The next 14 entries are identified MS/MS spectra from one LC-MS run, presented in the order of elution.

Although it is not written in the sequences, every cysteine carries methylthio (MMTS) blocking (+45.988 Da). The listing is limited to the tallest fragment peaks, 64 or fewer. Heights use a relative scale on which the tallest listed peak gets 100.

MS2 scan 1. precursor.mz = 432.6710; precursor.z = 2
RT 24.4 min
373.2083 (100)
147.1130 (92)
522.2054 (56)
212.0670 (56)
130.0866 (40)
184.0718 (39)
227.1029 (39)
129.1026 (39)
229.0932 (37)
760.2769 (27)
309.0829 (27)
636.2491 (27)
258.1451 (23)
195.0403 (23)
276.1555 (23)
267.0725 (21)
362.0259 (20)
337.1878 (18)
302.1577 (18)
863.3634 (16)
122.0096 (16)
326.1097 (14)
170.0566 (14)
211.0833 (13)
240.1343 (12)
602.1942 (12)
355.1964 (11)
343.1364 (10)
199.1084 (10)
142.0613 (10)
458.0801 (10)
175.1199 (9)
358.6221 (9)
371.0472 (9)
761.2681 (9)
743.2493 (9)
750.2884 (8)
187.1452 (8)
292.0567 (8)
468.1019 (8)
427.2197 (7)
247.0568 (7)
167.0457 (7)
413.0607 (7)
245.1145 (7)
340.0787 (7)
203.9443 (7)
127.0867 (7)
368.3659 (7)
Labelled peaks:
147.1130	y1 +K
276.1555	y2 +E
373.2083	y3 +P
522.2054	y4 +C
636.2491	y5 +N
750.2884	y6 +N
229.0932	b2 +NN
343.1364	b3 +N
129.1026	y1-18
130.0866	y1-17
258.1451	y2-18
355.1964	y3-18
211.0833	b2-18
212.0670	b2-17
326.1097	b3-17
199.1084	internal PE-28
227.1029	internal PE
247.0568	internal CP
Peptide call: NNNCPEK (confidence 99%)
Chemical formula: C32H53N11O13S2
Precursor error: +1.0 ppm
Protein's organism: Mus musculus
Residues whose order the peaks leave open: none

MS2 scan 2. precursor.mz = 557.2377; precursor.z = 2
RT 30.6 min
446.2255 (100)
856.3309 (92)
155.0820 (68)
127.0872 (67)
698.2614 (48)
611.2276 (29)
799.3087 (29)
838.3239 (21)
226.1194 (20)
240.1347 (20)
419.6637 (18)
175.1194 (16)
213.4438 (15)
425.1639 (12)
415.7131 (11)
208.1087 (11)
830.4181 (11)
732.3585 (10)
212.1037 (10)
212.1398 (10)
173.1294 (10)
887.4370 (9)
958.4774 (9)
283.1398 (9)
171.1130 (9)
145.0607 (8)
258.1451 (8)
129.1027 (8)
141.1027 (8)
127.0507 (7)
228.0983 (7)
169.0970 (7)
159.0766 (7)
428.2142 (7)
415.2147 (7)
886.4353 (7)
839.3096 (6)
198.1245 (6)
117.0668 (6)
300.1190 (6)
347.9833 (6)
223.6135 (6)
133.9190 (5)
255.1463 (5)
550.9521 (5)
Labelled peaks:
175.1194	y1 +R
425.1639	y3 +TC
611.2276	y5 +GE
698.2614	y6 +S
799.3087	y7 +T
856.3309	y8 +G
145.0607	b2 +GS
258.1451	b3 +L
838.3239	y8-18
839.3096	y8-17
419.6637	y8-18^2
127.0507	b2-18
240.1347	b3-18
117.0668	a2
159.0766	internal GT
171.1130	internal LG
Peptide call: GSLGTSGETCR (confidence 99%)
Chemical formula: C41H72N14O18S2
Precursor error: +1.6 ppm
Protein's organism: Mus musculus
Residues whose order the peaks leave open: G1-S2, G7-E8, T9-C10

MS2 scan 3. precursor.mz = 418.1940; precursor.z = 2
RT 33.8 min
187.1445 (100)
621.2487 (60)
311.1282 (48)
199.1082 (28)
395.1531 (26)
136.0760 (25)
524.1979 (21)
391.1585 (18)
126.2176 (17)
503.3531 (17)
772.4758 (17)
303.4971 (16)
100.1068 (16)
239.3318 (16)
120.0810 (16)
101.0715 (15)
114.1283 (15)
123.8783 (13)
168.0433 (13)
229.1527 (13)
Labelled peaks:
395.1531	y3 +ACR
524.1979	y4 +E
621.2487	y5 +P
311.1282	y5^2
187.1445	a2
Peptide call: TIPEACR (confidence 95%)
Chemical formula: C33H58N10O11S2
Precursor error: +0.8 ppm
Protein's organism: Mus musculus
Residues whose order the peaks leave open: T1-I2, A5-R7

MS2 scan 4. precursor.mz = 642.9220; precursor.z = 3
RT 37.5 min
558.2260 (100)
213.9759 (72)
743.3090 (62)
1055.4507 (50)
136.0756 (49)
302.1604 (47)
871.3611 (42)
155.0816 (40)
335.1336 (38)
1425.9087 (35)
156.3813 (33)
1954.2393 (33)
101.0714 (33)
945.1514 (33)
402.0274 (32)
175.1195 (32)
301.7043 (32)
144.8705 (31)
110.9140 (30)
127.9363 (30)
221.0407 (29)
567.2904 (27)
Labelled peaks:
175.1195	y1 +R
558.2260	y4 +PCH
743.3090	y6 +GQ
871.3611	y7 +Q
1055.4507	y9 +PS
221.0407	b2 +CA
335.1336	y5-17^2
155.0816	internal PG
101.0714	immonium Q
136.0756	immonium Y
Peptide call: CAPGYYGNPSQGQPCHR (confidence 90%)
Chemical formula: C79H115N25O24S4
Precursor error: +0.6 ppm
Protein's organism: Mus musculus
Residues whose order the peaks leave open: C1-A2, P3-N8, P9-S10, G12-Q13, P14-H16

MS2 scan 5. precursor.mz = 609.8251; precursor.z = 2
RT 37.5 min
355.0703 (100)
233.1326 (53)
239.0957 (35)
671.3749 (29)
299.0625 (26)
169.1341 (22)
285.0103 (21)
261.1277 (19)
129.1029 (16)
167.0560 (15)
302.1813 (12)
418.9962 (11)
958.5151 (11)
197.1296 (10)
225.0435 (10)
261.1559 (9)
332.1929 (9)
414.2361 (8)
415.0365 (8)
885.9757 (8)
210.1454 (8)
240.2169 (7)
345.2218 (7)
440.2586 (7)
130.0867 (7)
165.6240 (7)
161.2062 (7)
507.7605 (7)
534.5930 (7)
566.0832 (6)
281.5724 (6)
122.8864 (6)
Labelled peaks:
261.1559	y2 +NK
332.1929	y3 +A
671.3749	y6 +PIE
958.5151	y9 +SSL
261.1277	b2 +M(+15.99)I
129.1029	y1-18
130.0867	y1-17
197.1296	b2-64
233.1326	a2
Peptide call: M(+15.99)ISSLPIEANK (confidence 90%)
Chemical formula: C52H91N13O18S
Precursor error: +2.5 ppm
Residues whose order the peaks leave open: M1-I2, S3-L5, P6-E8, N10-K11

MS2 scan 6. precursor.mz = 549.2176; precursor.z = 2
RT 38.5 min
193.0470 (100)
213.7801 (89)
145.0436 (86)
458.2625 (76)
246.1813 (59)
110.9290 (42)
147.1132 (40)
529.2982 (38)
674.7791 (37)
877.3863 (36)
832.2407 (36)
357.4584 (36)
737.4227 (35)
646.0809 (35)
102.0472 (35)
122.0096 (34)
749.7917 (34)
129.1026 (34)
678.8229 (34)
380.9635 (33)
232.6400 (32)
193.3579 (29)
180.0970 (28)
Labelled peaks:
147.1132	y1 +K
246.1813	y2 +V
458.2625	y4 +PD
529.2982	y5 +A
877.3863	y9
129.1026	y1-18
193.0470	a2
Peptide call: ACGCAAAPDVK (confidence 99%)
Chemical formula: C42H72N12O14S4
Precursor error: +3.0 ppm
Protein's organism: Mus musculus
Residues whose order the peaks leave open: A1-C2, G3-A6, P8-D9

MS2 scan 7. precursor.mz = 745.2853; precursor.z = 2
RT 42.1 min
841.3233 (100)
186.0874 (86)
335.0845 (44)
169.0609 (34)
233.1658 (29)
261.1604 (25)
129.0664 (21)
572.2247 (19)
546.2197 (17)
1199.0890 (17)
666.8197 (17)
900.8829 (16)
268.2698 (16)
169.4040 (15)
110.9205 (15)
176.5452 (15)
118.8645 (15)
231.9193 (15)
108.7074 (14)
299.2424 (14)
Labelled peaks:
572.2247	y4
841.3233	y7 +PGD
186.0874	b2 +GQ
335.0845	b3 +C
169.0609	b2-17
546.2197	internal PGDFE
Peptide call: GQCVNTPGDFECK (confidence 90%)
Chemical formula: C59H92N16O21S4
Precursor error: +3.7 ppm
Protein's organism: Mus musculus
Residues whose order the peaks leave open: G1-Q2, V4-T6, P7-D9, F10-K13

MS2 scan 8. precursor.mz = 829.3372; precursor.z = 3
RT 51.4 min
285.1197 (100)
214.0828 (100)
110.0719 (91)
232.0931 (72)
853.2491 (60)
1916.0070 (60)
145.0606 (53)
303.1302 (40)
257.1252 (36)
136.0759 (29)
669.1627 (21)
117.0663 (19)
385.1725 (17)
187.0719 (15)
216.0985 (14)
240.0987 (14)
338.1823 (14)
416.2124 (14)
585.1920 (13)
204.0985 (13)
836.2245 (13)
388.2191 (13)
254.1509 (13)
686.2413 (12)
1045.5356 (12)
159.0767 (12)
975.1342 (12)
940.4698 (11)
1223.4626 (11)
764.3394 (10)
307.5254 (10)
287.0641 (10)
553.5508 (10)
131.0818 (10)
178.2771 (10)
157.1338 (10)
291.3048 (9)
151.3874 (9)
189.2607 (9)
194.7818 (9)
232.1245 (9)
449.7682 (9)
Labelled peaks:
669.1627	y5
853.2491	y7 +PS
145.0606	b2 +SG
232.0931	b3 +S
303.1302	b4 +A
416.2124	b5 +I
836.2245	y7-17
214.0828	b3-18
285.1197	b4-18
117.0663	a2
204.0985	a3
388.2191	a5
131.0818	internal SA-28
159.0767	internal SA
216.0985	internal NT
287.0641	internal HC
338.1823	internal SLH
585.1920	internal PSHCN
686.2413	internal PSHCNT
110.0719	immonium H
136.0759	immonium Y
Peptide call: SGSAIDSISLHWDTYPSHCNTC (confidence 90%)
Chemical formula: C103H152N28O36S4
Precursor error: +3.7 ppm
Protein's organism: Mus musculus
Residues whose order the peaks leave open: S1-G2, D6-Y15, P16-S17, H18-C22

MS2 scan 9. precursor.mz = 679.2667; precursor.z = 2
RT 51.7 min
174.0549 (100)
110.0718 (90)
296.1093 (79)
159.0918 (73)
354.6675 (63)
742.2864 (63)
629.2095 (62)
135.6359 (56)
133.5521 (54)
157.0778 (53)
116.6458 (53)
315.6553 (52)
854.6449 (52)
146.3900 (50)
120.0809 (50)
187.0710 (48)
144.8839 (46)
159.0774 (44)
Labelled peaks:
296.1093	y2 +CK
629.2095	y5 +SDM
742.2864	y6 +L
187.0710	b2 +GE
159.0774	a2
159.0918	immonium W
Peptide call: GEENWLSDMCK (confidence 90%)
Chemical formula: C55H84N14O20S3
Precursor error: +2.9 ppm
Residues whose order the peaks leave open: G1-E2, E3-W5, S7-M9, C10-K11

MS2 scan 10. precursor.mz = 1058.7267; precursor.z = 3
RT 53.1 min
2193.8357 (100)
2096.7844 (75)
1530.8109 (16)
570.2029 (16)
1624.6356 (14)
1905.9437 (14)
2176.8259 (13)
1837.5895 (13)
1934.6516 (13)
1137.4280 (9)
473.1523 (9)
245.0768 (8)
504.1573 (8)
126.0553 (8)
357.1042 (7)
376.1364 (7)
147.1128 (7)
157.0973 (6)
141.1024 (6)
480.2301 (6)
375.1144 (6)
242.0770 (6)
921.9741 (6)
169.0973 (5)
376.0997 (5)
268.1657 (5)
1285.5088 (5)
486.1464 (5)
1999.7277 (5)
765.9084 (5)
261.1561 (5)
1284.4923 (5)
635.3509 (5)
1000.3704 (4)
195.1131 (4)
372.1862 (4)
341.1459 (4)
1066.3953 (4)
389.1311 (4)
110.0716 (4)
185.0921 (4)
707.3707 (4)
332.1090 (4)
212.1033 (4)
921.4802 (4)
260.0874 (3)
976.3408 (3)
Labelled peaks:
147.1128	y1 +K
480.2301	y4 +CAL
1066.3953	y9
1137.4280	y10 +A
1284.4923	y11 +F
1624.6356	y14 +PNE
1999.7277	y17 +PCE
1000.3704	y17^2
2096.7844	y18 +P
2193.8357	y19 +P
260.0874	b3 +DGS
375.1144	b4 +D
504.1573	b5 +E
2176.8259	y19-17
242.0770	b3-18
357.1042	b4-18
486.1464	b5-18
157.0973	internal SP-28
185.0921	internal SP
195.1131	internal PP
212.1033	internal PN
245.0768	internal DE
332.1090	internal SDE
341.1459	internal EPN
376.0997	internal PCE
389.1311	internal GSDE
473.1523	internal PPCE
570.2029	internal PPPCE
110.0716	immonium H
Peptide call: DGSDELGCASPPPCEPNEFACENGHCALK (confidence 90%)
Chemical formula: C126H192N34O46S8
Precursor error: +2.7 ppm
Protein's organism: Mus musculus
Residues whose order the peaks leave open: D1-S3, L6-S10, P13-E15, P16-E18, C21-H25, C26-L28

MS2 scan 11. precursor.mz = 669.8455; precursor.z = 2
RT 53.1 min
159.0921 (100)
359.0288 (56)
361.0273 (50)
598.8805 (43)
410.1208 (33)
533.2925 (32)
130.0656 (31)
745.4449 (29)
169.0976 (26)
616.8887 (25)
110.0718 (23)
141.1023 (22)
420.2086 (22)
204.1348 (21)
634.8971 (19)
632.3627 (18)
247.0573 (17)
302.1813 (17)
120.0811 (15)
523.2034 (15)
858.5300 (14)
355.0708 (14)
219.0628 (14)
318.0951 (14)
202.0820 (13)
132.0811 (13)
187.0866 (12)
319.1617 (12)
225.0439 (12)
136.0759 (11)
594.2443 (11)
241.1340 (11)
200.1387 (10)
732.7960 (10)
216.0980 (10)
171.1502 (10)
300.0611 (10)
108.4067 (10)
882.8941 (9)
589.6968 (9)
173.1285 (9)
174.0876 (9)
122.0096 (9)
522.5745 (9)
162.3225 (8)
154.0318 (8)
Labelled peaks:
204.1348	y2 +GK
319.1617	y3 +D
420.2086	y4 +T
533.2925	y5 +L
632.3627	y6 +V
745.4449	y7 +I
858.5300	y8 +L
169.0976	b2 +AP
318.0951	b3 +C
594.2443	b5 +YL
141.1023	a2
410.1208	internal PCY
523.2034	internal PCYL
136.0759	immonium Y
Peptide call: APCYLIVLTDGK (confidence 99%)
Chemical formula: C60H99N13O17S2
Precursor error: +3.1 ppm
Protein's organism: Mus musculus
Residues whose order the peaks leave open: A1-P2, G11-K12

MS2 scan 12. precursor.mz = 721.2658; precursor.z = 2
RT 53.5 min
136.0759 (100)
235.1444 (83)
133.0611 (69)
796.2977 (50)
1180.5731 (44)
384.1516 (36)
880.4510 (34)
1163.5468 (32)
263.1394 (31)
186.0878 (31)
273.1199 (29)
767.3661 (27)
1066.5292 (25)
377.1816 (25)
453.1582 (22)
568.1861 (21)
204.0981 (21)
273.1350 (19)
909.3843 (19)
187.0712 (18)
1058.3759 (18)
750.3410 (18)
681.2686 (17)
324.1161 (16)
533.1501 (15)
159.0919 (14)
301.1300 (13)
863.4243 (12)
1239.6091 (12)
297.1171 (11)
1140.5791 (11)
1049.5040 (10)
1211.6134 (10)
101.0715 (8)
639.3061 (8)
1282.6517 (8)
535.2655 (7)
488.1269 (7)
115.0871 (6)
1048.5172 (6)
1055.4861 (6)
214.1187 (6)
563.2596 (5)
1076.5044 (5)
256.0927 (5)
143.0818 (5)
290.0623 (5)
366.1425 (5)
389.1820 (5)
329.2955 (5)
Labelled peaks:
324.1161	y2 +CR
453.1582	y3 +E
568.1861	y4 +D
681.2686	y5 +I
796.2977	y6 +D
909.3843	y7 +L
1058.3759	y8 +C
256.0927	b3 +(-17.03)-QSG
384.1516	b4 +Q
533.1501	b5 +C
366.1425	b4-18
273.1199	internal SGQ
101.0715	immonium Q
Peptide call: (-17.03)-QSGQCLDIDECR (confidence 99%)
Chemical formula: C54H88N16O22S4
Precursor error: +2.0 ppm
Protein's organism: Mus musculus
Residues whose order the peaks leave open: Q1-G3, C11-R12

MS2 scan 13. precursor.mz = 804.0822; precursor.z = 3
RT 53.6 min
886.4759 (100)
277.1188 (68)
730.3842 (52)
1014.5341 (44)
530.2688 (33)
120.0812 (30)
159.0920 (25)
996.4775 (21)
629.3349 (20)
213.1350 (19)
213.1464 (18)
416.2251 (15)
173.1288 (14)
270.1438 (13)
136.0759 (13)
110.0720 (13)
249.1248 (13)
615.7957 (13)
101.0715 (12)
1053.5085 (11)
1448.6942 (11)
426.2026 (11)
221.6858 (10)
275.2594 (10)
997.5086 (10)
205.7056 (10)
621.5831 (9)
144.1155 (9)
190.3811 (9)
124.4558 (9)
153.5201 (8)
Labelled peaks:
416.2251	y4
530.2688	y5 +N
629.3349	y6 +V
730.3842	y7 +T
886.4759	y9 +GV
1014.5341	y10 +Q
277.1188	b2 +FE
996.4775	b8
997.5086	y10-17
249.1248	a2
101.0715	immonium Q
120.0812	immonium F
136.0759	immonium Y
Peptide call: FEIYSENILSSLQGVTVNGPSR (confidence 90%)
Chemical formula: C106H168N28O36
Precursor error: +3.0 ppm
Protein's organism: Mus musculus
Residues whose order the peaks leave open: F1-E2, I3-I8, L9-L12, G14-V15, G19-R22

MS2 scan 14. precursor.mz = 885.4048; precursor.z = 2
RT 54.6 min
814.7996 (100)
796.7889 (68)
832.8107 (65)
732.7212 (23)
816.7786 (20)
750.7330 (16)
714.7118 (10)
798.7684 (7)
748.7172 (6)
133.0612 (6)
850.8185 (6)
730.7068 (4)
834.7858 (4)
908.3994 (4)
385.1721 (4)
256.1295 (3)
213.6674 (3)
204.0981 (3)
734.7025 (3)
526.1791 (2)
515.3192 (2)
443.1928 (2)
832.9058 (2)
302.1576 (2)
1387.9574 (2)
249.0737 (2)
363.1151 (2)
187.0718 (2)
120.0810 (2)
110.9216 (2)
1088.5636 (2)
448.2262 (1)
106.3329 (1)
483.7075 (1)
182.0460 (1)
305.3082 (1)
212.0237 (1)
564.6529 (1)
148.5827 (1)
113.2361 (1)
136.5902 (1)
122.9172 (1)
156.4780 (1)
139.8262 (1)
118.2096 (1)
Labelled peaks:
133.0612	y1 +N
204.0981	y2 +A
249.0737	b2 +VC
363.1151	b3 +N
526.1791	b4 +Y
187.0718	y2-17
Peptide call: VCNYVDWIQNTIAAN (confidence 90%)
Chemical formula: C77H116N20O24S2
Precursor error: +2.1 ppm
Residues whose order the peaks leave open: V1-C2, V5-A13

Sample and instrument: This one is from Mus musculus. Sample details: strain: C57BL/6; material: pancreas; health: normal; extract: extracellular matrix proteins. Enzyme used for proteolysis: trypsin. The data come from Q Exactive HF-X.